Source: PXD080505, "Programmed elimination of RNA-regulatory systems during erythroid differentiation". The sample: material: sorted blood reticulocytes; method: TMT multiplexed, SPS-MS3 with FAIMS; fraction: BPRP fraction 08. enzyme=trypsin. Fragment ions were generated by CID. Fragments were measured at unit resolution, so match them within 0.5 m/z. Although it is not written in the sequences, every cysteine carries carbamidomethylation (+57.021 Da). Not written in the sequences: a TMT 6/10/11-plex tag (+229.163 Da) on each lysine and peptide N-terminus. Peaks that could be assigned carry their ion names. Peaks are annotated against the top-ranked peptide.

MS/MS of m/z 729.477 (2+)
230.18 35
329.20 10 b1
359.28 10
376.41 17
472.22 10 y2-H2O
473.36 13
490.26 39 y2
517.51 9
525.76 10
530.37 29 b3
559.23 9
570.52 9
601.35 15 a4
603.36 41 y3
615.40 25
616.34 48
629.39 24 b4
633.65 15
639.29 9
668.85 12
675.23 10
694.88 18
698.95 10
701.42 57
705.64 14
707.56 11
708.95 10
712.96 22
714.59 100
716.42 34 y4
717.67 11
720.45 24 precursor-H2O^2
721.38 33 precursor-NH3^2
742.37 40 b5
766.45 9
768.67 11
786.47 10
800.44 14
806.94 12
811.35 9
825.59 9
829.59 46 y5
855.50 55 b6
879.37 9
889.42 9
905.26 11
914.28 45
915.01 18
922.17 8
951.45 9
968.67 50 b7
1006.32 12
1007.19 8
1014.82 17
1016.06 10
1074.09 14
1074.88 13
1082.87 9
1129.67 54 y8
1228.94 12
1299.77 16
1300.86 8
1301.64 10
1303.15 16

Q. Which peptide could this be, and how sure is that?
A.
  VSNVLLINK (confidence 0.99)

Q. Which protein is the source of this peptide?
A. Guanine deaminase (Gda, Q9R111, Mus musculus), residues 349 to 357.

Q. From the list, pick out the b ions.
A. b1, b3, b4, b5, b6 and b7.

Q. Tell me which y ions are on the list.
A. y2, y3, y4, y5 and y8.